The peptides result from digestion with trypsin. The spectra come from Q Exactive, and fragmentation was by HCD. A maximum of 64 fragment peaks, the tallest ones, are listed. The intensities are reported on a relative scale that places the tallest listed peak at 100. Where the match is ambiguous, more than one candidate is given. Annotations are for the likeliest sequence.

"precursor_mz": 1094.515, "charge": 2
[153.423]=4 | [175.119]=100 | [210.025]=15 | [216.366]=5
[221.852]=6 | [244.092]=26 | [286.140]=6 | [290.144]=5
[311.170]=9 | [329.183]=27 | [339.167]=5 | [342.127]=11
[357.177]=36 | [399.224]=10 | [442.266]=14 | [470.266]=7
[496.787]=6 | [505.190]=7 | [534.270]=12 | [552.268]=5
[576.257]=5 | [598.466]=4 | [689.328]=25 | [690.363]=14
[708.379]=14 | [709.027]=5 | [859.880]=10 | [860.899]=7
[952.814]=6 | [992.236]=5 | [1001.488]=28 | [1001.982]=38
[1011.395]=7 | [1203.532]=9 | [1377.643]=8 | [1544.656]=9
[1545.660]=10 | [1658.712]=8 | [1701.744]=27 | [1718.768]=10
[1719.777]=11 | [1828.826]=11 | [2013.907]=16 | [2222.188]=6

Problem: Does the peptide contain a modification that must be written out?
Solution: No, none.

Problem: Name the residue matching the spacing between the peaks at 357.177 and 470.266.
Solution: The gap is 113.089, which matches leucine or isoleucine (L/I), residue mass 113.084.

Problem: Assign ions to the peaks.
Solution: y1 +R (175.119), y2 +D (290.144), y4 +VY (552.268), y5 +R (708.379), y10 (1377.643), y10^2 (689.328), y13 +PED (1718.768), y13^2 (859.880), y16^2 +GLL (1001.488), b3 +ADG (244.092), b4 +L (357.177), b5 +L (470.266), b17 (2013.907), y4-H2O (534.270), y5-H2O (690.363), y13-NH3 (1701.744), b4-H2O (339.167), a4 (329.183), a5 (442.266), int(DGL) (286.140), int(PED) (342.127), int(DGLL) (399.224), int(PEDY) (505.190), y16^2 iso1 (1001.982), y13 iso1 (1719.777)

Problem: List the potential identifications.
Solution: ADGLLPEDYVYEDRVYDR
Conf.: confident, 99%
Next best: none found

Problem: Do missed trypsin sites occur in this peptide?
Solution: Yes; the enzyme missed 1, after R14.

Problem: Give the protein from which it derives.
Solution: Uncharacterized protein (LtaPh_3007200, A0A640KLP6, Leishmania tarentolae), residues 349 to 366.

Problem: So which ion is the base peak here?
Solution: Identity of m/z 175.119: y1 - the last residue (R), charge 1+.